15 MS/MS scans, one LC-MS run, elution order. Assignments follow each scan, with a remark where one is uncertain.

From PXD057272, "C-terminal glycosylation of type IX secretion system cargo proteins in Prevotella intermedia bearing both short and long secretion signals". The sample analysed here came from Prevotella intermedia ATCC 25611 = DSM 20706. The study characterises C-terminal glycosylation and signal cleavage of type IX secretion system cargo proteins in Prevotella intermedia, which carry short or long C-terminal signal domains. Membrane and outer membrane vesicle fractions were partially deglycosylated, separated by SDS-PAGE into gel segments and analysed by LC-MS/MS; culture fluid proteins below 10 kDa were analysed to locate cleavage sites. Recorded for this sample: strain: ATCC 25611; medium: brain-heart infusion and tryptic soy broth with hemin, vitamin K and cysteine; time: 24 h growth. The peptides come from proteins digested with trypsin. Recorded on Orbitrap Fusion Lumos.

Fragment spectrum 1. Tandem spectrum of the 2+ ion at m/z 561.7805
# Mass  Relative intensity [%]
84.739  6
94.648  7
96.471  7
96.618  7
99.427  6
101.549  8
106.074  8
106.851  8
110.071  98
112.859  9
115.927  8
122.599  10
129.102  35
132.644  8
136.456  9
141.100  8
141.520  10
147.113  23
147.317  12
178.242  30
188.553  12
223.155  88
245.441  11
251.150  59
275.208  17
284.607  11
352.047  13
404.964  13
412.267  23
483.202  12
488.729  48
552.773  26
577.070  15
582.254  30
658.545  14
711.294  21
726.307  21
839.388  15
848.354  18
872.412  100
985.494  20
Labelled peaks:
147.113 → y1
275.208 → y2
412.267 → y3
872.412 → y7
985.494 → y8
251.150 → b2
582.254 → b5
711.294 → b6
848.354 → b7
488.729 → b8²⁺
129.102 → y1-H2O
223.155 → a2
552.773 → parent-H2O²⁺
110.071 → immonium H
Best candidate: HIDTDEHKK (prob. 0.99)
Precursor error: -0.1 ppm; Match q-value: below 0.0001; Order taken from the database: D3-D5

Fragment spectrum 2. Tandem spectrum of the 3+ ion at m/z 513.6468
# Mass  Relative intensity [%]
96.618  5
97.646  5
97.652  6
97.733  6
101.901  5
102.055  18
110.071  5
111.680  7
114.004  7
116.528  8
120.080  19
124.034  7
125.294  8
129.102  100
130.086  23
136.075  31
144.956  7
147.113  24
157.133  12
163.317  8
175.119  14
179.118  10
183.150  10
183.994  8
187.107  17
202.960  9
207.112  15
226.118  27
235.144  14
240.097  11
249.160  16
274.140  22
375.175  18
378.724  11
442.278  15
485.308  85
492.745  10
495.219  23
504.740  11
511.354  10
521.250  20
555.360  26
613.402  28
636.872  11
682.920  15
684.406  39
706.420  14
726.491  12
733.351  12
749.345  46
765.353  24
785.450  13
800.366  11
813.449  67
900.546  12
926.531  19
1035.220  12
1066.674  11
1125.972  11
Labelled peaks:
147.113 → y1
485.308 → y4
613.402 → y5
726.491 → y6
442.278 → b4
555.360 → b5
684.406 → b6
813.449 → b7
926.531 → b8
129.102 → y1-H2O
130.086 → y1-NH3
785.450 → a7
102.055 → immonium E
Best candidate: LRATLEELKPQLK (prob. 0.99)
Precursor error: -0.4 ppm; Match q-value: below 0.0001; Order taken from the database: L1-T4, P10-L12

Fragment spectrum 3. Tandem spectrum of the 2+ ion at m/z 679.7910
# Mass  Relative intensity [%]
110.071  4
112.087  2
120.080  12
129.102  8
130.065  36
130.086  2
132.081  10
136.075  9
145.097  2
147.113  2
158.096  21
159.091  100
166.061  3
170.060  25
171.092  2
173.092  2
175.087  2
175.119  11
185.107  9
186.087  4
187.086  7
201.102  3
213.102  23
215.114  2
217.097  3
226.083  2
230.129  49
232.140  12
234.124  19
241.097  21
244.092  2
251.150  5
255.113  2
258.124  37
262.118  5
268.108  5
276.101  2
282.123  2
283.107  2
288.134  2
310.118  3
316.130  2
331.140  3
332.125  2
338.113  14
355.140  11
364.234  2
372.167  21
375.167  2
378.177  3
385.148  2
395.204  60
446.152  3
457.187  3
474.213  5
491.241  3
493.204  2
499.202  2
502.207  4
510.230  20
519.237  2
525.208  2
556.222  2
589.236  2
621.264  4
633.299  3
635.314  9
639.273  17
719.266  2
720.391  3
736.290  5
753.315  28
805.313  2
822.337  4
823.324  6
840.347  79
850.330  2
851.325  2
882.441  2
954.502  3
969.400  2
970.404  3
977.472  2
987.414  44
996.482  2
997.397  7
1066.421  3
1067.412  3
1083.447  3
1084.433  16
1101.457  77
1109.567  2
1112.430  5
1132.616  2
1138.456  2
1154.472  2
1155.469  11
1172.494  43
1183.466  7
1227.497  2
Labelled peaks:
175.119 → y1
232.140 → y2
395.204 → y3
510.230 → y4
639.273 → y5
753.315 → y6
840.347 → y7
987.414 → y8
1101.457 → y9
1172.494 → y10
258.124 → b2
372.167 → b3
519.237 → b4
215.114 → y2-NH3
378.177 → y3-NH3
493.204 → y4-NH3
621.264 → y5-H2O
736.290 → y6-NH3
822.337 → y7-H2O
823.324 → y7-NH3
969.400 → y8-H2O
1083.447 → y9-H2O
1084.433 → y9-NH3
1155.469 → y10-NH3
355.140 → b3-NH3
502.207 → b4-NH3
589.236 → b5-NH3
230.129 → a2
491.241 → a4
186.087 → int. AN
226.083 → int. NE-H2O
234.124 → int. NF-CO
244.092 → int. NE
262.118 → int. NF
446.152 → int. SNED
112.087 → immonium R-NH3
120.080 → immonium F
136.075 → immonium Y
159.091 → immonium W
Best candidate: WANFSNEDYGR (prob. 0.99)
Precursor error: -0.9 ppm; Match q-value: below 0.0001; Order taken from the database: none

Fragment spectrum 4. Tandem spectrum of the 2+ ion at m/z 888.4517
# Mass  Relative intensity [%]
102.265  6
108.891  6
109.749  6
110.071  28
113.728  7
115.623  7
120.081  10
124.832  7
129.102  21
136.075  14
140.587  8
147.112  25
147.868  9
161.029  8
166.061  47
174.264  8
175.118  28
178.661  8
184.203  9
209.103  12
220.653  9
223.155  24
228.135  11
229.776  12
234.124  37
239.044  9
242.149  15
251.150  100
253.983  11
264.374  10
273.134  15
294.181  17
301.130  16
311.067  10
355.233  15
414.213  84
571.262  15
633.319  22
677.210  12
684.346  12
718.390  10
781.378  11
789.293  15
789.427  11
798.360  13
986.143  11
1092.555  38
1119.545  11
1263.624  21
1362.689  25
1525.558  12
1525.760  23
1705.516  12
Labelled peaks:
147.112 → y1
294.181 → y2
1092.555 → y10
1263.624 → y12
1362.689 → y13
1525.760 → y14
251.150 → b2
414.213 → b3
684.346 → b6
129.102 → y1-H2O
223.155 → a2
273.134 → int. HY-CO
301.130 → int. HY
110.071 → immonium H
120.081 → immonium F
136.075 → immonium Y
Best candidate: IHYVGNPTAEEVATFK (prob. 0.90)
Precursor error: -0.1 ppm; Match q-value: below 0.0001; Order taken from the database: I1-H2, G5-N6, P7-T14

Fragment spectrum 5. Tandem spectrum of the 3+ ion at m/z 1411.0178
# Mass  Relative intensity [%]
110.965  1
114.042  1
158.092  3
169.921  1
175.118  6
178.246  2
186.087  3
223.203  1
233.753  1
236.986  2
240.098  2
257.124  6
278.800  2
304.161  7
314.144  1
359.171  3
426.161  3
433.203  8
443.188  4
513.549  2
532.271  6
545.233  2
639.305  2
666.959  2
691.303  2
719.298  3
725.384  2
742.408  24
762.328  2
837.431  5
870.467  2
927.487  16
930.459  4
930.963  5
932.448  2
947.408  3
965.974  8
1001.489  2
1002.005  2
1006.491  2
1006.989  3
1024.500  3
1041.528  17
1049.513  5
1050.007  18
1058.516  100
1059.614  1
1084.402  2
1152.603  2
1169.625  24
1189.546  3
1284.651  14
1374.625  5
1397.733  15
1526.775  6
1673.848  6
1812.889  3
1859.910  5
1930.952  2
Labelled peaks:
1397.733 → y12
1526.775 → y13
1930.952 → y17
965.974 → y17²⁺
443.188 → b5
426.161 → b5-NH3
639.305 → b7-H2O
158.092 → int. NA-CO
186.087 → int. NA
Best candidate: AENGAITVLMNPNAEFSNELGKGFEAEVSEYESKPLAFK (prob. 0.60); alternatively none of these (prob. 0.40)

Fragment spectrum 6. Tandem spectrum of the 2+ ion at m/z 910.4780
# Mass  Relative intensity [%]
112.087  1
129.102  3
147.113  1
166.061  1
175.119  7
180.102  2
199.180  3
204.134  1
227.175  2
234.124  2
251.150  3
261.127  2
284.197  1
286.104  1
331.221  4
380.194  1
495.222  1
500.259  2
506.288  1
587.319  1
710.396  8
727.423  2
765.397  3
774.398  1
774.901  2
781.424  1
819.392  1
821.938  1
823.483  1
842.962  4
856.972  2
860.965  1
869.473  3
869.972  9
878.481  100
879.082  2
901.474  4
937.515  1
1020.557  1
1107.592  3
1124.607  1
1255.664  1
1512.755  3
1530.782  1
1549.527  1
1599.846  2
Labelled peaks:
175.119 → y1
331.221 → y2
727.423 → y6
227.175 → b2
284.197 → b3
500.259 → y4-NH3
710.396 → y6-NH3
823.483 → y7-NH3
937.515 → y8-NH3
199.180 → a2
878.481 → parent-CH4SO²⁺
901.474 → parent-H2O²⁺
112.087 → immonium R-NH3
Best candidate: ILGSNFSM(ox)NLPLGERR (prob. 0.90)
Precursor error: +0.2 ppm; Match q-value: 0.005; Order taken from the database: S4-L10, P11-E14

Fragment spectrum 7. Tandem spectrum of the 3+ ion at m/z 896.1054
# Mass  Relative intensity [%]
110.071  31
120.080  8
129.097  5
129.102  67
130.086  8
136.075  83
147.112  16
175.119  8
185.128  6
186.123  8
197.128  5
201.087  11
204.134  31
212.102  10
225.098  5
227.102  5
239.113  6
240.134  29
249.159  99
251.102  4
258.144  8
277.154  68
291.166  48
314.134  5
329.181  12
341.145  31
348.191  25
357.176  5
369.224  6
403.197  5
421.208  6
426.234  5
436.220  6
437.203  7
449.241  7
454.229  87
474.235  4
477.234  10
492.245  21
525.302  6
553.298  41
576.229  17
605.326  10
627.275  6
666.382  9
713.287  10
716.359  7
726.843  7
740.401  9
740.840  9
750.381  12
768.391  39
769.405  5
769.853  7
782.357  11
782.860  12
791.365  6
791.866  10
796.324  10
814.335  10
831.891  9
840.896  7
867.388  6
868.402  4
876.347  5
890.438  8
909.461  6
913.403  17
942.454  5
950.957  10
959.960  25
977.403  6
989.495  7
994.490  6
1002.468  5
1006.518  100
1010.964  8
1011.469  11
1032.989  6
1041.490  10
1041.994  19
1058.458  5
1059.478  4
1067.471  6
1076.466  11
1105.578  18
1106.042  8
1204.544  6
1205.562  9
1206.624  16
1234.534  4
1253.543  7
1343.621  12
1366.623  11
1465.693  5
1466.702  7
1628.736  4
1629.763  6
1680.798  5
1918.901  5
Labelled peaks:
147.112 → y1
204.134 → y2
291.166 → y3
454.229 → y4
553.298 → y5
666.382 → y6
909.461 → y8
1006.518 → y9
1105.578 → y10
1206.624 → y11
1918.901 → y17
959.960 → y17²⁺
1041.490 → y18²⁺
277.154 → b2
348.191 → b3
477.234 → b4
605.326 → b5
768.391 → b6
994.490 → b8
1343.621 → b11
740.840 → b12²⁺
791.365 → b13²⁺
1680.798 → b14
840.896 → b14²⁺
1010.964 → b17²⁺
129.102 → y1-H2O
130.086 → y1-NH3
186.123 → y2-H2O
436.220 → y4-H2O
437.203 → y4-NH3
989.495 → y9-NH3
950.957 → y17-H2O²⁺
750.381 → b6-H2O
782.357 → b13-H2O²⁺
831.891 → b14-H2O²⁺
249.159 → a2
449.241 → a4
740.401 → a6
185.128 → int. LA
197.128 → int. VP
201.087 → int. AE
212.102 → int. PN
227.102 → int. PE
239.113 → int. HT
240.134 → int. EK-H2O
251.102 → int. YS
258.144 → int. EK
314.134 → int. PES
329.181 → int. AEK
341.145 → int. PNE
357.176 → int. NEL
403.197 → int. EKY-H2O
421.208 → int. EKY
492.245 → int. AEKY
576.229 → int. PESFD
713.287 → int. PESFDH
716.359 → int. PNELVY
110.071 → immonium H
120.080 → immonium F
136.075 → immonium Y
782.860 → b13-H2O²⁺+i
791.866 → b13²⁺+i
1011.469 → b17²⁺+i
1041.994 → y18²⁺+i
Best candidate: YLAEKYPESFDHTVPNELVYSGK (prob. 0.99)
Precursor error: -0.7 ppm; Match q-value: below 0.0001; Order taken from the database: Y1-L2, P7-E8, S9-D11, N16-E17

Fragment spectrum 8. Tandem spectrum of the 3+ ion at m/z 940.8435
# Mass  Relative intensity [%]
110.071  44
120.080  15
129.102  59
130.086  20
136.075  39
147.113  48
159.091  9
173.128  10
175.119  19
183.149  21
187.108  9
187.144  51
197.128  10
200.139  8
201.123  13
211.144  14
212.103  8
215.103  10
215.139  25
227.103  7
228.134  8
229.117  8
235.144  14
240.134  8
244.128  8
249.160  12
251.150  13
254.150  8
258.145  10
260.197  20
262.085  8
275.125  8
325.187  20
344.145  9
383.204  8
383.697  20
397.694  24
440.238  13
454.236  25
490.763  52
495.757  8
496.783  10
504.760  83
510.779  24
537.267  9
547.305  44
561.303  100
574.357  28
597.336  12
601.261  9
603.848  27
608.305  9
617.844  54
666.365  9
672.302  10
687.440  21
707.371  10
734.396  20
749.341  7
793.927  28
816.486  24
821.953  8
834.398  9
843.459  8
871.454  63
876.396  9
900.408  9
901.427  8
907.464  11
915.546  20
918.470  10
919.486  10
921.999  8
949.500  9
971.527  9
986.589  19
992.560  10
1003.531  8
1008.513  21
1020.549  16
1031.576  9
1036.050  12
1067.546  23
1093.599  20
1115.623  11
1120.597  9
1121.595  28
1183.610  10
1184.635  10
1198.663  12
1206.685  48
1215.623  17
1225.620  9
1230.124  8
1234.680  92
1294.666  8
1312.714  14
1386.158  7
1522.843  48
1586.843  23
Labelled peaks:
147.113 → y1
260.197 → y2
187.144 → y3²⁺
574.357 → y6
687.440 → y7
816.486 → y8
915.546 → y9
986.589 → y10
1115.623 → y11
1586.843 → y15
793.927 → y15²⁺
215.139 → b2
597.336 → b5
734.396 → b6
871.454 → b7
1008.513 → b8
504.760 → b8²⁺
1121.595 → b9
561.303 → b9²⁺
1234.680 → b10
617.844 → b10²⁺
666.365 → b11²⁺
1067.546 → b18²⁺
129.102 → y1-H2O
130.086 → y1-NH3
1198.663 → y12-CH4SO
1312.714 → y13-CH4SO
1522.843 → y15-CH4SO
197.128 → b2-H2O
495.757 → b8-H2O²⁺
1215.623 → b22-H2O²⁺
843.459 → a7
1093.599 → a9
1206.685 → a10
173.128 → int. SI-CO
183.149 → int. LP-CO
200.139 → int. LN-CO
201.123 → int. SI
211.144 → int. LP
227.103 → int. PE
228.134 → int. LN
229.117 → int. VE
240.134 → int. GSI-H2O
251.150 → int. HL
258.145 → int. GSI
262.085 → int. NM(ox)
275.125 → int. HH
325.187 → int. PLN
383.204 → int. PER
601.261 → int. PLNM(ox)E
672.302 → int. PLNM(ox)EA
110.071 → immonium H
Best candidate: TLPERHHHLIPLNM(ox)EAVEIGGSIIK (prob. 0.99)
Precursor error: -1.0 ppm; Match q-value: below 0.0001; Order taken from the database: T1-L2, P3-R5, L12-M14, G20-S22

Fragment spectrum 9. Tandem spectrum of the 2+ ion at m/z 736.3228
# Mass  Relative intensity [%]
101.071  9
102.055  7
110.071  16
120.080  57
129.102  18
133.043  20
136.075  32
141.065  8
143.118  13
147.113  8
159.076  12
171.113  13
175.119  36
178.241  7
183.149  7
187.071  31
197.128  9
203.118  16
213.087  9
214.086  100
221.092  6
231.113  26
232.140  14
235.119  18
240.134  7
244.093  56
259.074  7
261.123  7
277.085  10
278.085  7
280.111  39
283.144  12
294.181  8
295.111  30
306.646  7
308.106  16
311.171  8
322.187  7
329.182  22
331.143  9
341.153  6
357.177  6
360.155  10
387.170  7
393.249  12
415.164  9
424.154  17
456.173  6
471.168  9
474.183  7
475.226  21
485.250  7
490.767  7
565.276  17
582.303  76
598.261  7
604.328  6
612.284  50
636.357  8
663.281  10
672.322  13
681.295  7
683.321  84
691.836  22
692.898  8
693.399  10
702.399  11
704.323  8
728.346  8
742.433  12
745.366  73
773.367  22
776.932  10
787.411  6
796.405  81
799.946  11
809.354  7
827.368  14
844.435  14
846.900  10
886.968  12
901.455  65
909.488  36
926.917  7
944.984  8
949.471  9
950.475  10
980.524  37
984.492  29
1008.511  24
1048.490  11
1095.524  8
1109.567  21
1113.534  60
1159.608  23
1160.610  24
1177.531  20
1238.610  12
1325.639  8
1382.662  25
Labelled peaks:
175.119 → y1
322.187 → y2
485.250 → y3
582.303 → y4
745.366 → y5
844.435 → y6
901.455 → y7
1048.490 → y8
1177.531 → y9
295.111 → b2
424.154 → b3
565.276 → y4-NH3
728.346 → y5-NH3
984.492 → y8-CH4SO
1113.534 → y9-CH4SO
231.113 → b2-CH4SO
360.155 → b3-CH4SO
663.281 → b6-CH4SO
704.323 → parent-CH4SO²⁺
102.055 → immonium E
120.080 → immonium F
136.075 → immonium Y
Best candidate: FM(ox)EM(ox)GVYPYFR (prob. 0.99)
Precursor error: -0.1 ppm; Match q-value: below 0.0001; Order taken from the database: F1-M2
Probable second peptide in the scan: GEGLC(cam)FYGSEEAIIAHNEGR (3+), giving b2 187.071, y2 232.140, b3 244.093, b4 357.177, y4 475.226, y5 612.284, y6 683.321, y7 796.405, y8 909.488, y9 980.524, y10 1109.567, y11 1238.610, y12 1325.639, y13 1382.662

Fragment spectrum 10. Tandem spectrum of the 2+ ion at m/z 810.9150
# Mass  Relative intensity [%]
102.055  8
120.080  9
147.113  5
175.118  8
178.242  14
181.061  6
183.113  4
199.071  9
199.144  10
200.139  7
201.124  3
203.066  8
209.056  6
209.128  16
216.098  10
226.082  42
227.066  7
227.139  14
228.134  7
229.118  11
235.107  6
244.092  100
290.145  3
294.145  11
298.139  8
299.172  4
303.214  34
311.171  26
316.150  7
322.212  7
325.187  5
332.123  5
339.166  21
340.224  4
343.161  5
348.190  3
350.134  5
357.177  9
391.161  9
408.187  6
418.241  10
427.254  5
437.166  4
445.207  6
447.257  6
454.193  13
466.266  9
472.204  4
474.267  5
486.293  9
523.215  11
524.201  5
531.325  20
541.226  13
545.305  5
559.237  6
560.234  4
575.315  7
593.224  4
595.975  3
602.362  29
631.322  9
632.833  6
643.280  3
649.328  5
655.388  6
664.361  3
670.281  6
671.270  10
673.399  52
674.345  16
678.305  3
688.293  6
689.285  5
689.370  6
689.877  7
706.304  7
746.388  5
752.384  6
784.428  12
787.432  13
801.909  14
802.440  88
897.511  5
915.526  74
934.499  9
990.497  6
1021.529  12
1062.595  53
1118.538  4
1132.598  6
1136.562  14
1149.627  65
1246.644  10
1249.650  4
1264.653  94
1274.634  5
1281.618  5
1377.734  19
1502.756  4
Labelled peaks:
147.113 → y1
303.214 → y2
418.241 → y3
531.325 → y4
602.362 → y5
673.399 → y6
802.440 → y7
915.526 → y8
1062.595 → y9
1149.627 → y10
575.315 → y10²⁺
1264.653 → y11
632.833 → y11²⁺
1377.734 → y12
689.370 → y12²⁺
746.388 → y13²⁺
244.092 → b2
357.177 → b3
472.204 → b4
559.237 → b5
706.304 → b6
655.388 → y6-H2O
784.428 → y7-H2O
897.511 → y8-H2O
1132.598 → y10-NH3
1246.644 → y11-H2O
226.082 → b2-H2O
227.066 → b2-NH3
339.166 → b3-H2O
454.193 → b4-H2O
541.226 → b5-H2O
688.293 → b6-H2O
102.055 → a1
216.098 → a2
678.305 → a6
801.909 → parent-H2O²⁺
200.139 → int. NI-CO
201.124 → int. ID-CO
203.066 → int. DS
228.134 → int. NI
229.118 → int. ID
235.107 → int. SF
298.139 → int. IDS-H2O
316.150 → int. IDS
332.123 → int. DSF-H2O
343.161 → int. NID
348.190 → int. SFI
350.134 → int. DSF
120.080 → immonium F
689.877 → y12²⁺+i
Best candidate: ENIDSFIEAALDRK (prob. 0.99)
Precursor error: -0.0 ppm; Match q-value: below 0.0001; Order taken from the database: none

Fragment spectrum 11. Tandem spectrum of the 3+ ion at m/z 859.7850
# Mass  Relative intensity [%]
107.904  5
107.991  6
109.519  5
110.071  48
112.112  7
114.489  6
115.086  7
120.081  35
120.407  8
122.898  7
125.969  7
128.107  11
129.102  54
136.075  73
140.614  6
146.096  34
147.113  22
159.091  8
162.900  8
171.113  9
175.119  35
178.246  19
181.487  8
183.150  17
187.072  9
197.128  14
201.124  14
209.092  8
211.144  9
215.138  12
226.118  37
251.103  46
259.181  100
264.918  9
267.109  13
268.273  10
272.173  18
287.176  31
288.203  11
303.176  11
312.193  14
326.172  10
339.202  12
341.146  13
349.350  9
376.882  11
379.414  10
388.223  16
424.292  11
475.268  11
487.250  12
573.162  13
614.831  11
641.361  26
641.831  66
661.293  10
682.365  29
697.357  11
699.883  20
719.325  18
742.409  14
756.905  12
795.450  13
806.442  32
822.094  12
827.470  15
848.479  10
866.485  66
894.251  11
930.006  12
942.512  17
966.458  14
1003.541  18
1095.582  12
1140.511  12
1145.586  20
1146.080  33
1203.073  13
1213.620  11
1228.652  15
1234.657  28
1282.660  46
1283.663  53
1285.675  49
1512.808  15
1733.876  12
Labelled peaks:
175.119 → y1
288.203 → y2
866.485 → y8
1003.541 → y9
1228.652 → y11
614.831 → y11²⁺
1285.675 → y12
699.883 → y13²⁺
1512.808 → y14
756.905 → y14²⁺
806.442 → y15²⁺
822.094 → y22³⁺
1145.586 → b21²⁺
848.479 → y8-H2O
110.071 → immonium H
120.081 → immonium F
1146.080 → b21²⁺+i
Best candidate: LFTKDDFVVNIGPQHPSTHGVLR (prob. 0.90)
Precursor error: -6.5 ppm; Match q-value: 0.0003; Source protein: NADH-quinone oxidoreductase subunit NuoD (CTM46_11345, A0A2D3LNG8); Position in protein: 160-182; Order taken from the database: F2-V8, P13-Q14, P16-V21
Probable second peptide in the scan: DYMMMDNDYLPQDFLHLEQR (3+), giving y2 303.176, y5 682.365, y6 795.450, y7 942.512, y10 1282.660

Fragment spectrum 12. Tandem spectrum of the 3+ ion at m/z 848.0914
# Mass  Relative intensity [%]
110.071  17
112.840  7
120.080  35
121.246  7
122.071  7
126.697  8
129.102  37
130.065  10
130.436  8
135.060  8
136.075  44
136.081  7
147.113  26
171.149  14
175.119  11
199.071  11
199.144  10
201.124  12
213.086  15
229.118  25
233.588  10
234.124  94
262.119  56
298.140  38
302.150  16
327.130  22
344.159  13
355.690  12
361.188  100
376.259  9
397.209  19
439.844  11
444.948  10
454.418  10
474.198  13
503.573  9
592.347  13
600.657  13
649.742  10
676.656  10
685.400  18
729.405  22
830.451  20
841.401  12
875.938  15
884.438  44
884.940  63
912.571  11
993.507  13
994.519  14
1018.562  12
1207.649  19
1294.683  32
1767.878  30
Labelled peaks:
147.113 → y1
592.347 → y5
729.405 → y6
830.451 → y7
993.507 → y8
1207.649 → y10
1294.683 → y11
1767.878 → y15
884.438 → y15²⁺
262.119 → b2
361.188 → b3
129.102 → y1-H2O
344.159 → b3-NH3
234.124 → a2
171.149 → int. VV-CO
199.144 → int. VV
201.124 → int. VE-CO
213.086 → int. PD
229.118 → int. VE
327.130 → int. PDN
474.198 → int. PDNF
110.071 → immonium H
120.080 → immonium F
136.075 → immonium Y
884.940 → y15²⁺+i
Best candidate: NFVVESVPDNFSTLYTHANFLK (prob. 0.90)
Precursor error: -0.6 ppm; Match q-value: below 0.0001; Order taken from the database: N1-F2, V4-V7, P8-F11, T13-L14, A18-L21

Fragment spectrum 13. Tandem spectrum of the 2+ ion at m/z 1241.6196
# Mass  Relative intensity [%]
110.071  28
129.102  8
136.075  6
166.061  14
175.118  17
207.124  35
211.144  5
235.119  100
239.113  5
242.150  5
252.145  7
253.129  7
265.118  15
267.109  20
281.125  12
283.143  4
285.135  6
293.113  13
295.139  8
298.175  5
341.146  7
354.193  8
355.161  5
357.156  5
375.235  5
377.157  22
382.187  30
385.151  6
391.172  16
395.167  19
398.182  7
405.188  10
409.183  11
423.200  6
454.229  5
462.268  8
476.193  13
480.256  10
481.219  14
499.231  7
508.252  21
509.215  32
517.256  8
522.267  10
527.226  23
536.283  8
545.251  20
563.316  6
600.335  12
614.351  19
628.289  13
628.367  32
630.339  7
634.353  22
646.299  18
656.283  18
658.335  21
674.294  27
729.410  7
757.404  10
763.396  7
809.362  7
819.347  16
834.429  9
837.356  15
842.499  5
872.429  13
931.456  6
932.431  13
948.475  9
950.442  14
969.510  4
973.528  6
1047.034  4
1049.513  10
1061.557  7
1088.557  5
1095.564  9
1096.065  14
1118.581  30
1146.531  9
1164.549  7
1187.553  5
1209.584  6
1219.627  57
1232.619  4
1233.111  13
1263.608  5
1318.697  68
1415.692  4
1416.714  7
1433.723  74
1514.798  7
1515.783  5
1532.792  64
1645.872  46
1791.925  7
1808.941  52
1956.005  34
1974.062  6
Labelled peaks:
175.118 → y1
375.235 → y3
462.268 → y4
563.316 → y5
634.353 → y6
763.396 → y7
834.429 → y8
948.475 → y9
1061.557 → y10
1118.581 → y11
1219.627 → y12
1318.697 → y13
1433.723 → y14
1532.792 → y15
1645.872 → y16
1808.941 → y17
1956.005 → y18
1047.034 → y19²⁺
1095.564 → y20²⁺
293.113 → b2
527.226 → b4
674.294 → b5
837.356 → b6
950.442 → b7
1049.513 → b8
1263.608 → b10
931.456 → y9-NH3
1791.925 → y17-NH3
969.510 → y18-H2O²⁺
509.215 → b4-H2O
656.283 → b5-H2O
819.347 → b6-H2O
932.431 → b7-H2O
1146.531 → b9-H2O
265.118 → a2
499.231 → a4
646.299 → a5
809.362 → a6
1232.619 → parent-H2O²⁺
1233.111 → parent-NH3²⁺
207.124 → int. PH-CO
235.119 → int. PH
285.135 → int. HF
382.187 → int. PHF
398.182 → int. YPH
545.251 → int. YPHF
658.335 → int. PHFYL
757.404 → int. PHFYLV
110.071 → immonium H
136.075 → immonium Y
1096.065 → y20²⁺+i
Best candidate: EYPHFYLVDVTGLNAEATSSLR (prob. 0.99)
Precursor error: +2.8 ppm; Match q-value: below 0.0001; Order taken from the database: E1-Y2, S20-L21

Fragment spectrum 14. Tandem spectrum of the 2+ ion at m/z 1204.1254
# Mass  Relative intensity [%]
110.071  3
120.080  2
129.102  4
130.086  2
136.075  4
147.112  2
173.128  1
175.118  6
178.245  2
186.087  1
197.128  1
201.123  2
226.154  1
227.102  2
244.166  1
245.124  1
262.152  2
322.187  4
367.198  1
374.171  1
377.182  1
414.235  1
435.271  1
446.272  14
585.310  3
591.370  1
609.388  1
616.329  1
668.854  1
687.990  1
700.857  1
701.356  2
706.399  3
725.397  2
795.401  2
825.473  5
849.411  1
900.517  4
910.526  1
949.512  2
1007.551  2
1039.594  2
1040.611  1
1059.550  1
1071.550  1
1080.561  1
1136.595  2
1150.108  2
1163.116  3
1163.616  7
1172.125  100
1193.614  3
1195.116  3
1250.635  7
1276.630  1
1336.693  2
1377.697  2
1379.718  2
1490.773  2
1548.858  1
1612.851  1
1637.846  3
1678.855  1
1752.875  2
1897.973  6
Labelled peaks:
175.118 → y1
262.152 → y2
446.272 → y4
795.401 → y7
1007.551 → y9
1136.595 → y10
1193.614 → y11
322.187 → b3
435.271 → b4
591.370 → b5
706.399 → b6
700.857 → b12²⁺
1612.851 → b14
245.124 → y2-NH3
1377.697 → y13-CH4SO
1637.846 → y15-CH4SO
1752.875 → y16-CH4SO
1336.693 → b12-CH4SO
1548.858 → b14-CH4SO
1897.973 → b17-CH4SO
1172.125 → parent-CH4SO²⁺
1195.116 → parent-H2O²⁺
110.071 → immonium H
120.080 → immonium F
136.075 → immonium Y
701.356 → b12²⁺+i
Best candidate: AIHLRDFITM(ox)GELVAYDAISR (prob. 0.99)
Precursor error: -0.1 ppm; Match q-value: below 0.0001; Source protein: succinate dehydrogenase (sdhA, A0A0S3UKA6); Position in protein: 577-597; Order taken from the database: A1-H3, F7-M10, L13-V14, A15-D17, A18-I19

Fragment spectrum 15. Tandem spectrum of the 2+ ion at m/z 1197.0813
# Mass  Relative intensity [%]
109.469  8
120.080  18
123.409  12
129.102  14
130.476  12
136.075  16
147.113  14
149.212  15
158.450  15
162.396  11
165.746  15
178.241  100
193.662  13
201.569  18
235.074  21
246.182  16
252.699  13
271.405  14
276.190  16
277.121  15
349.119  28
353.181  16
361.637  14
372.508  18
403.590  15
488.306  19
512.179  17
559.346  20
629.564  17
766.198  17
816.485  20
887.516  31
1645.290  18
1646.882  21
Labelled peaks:
147.113 → y1
246.182 → y2
488.306 → y4
559.346 → y5
816.485 → y8
887.516 → y9
235.074 → b2
349.119 → b3
512.179 → b4
129.102 → y1-H2O
120.080 → immonium F
136.075 → immonium Y
Best candidate: M(ox)SNYAEEFEYLIASGIALEVK (prob. 0.90)
Precursor error: -1.2 ppm; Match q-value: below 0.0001; Order taken from the database: M1-S2, A5-I12, S14-I16, L18-E19